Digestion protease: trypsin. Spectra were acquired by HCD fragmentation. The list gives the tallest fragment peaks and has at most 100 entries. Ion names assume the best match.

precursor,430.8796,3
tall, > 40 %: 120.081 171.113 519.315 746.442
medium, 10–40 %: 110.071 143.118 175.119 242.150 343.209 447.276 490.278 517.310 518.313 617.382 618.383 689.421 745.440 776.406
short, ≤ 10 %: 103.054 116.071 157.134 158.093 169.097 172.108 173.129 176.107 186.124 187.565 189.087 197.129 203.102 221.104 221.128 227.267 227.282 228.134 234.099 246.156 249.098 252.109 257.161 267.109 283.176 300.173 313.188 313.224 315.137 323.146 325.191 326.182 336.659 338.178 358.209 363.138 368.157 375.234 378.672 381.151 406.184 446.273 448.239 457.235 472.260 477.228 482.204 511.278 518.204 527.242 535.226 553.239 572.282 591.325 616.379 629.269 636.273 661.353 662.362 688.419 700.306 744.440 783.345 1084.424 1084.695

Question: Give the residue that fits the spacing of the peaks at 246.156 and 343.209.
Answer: The distance between the peaks is 97.053, which fits the residue mass of proline (P), 97.053.

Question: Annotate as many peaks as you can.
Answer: 110.07 -> immonium H, 120.08 -> immonium F, 158.09 -> y1-NH3, 172.11 -> y3(2+), 175.12 -> y1, 221.13 -> a2, 246.16 -> y2, 315.14 -> b5(2+), 323.15 -> int(HNA), 326.18 -> y3-NH3, 343.21 -> y3, 368.16 -> int(TEH), 381.15 -> int(EHN), 457.24 -> y8(2+), 490.28 -> y4, 572.28 -> y10(2+), 591.33 -> y5, 629.27 -> b5, 662.36 -> y6, 700.31 -> b6, 776.41 -> y7, 783.35 -> b7-H2O

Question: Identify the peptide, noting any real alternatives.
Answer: FTEHNATFPAR
Probability correct: 99%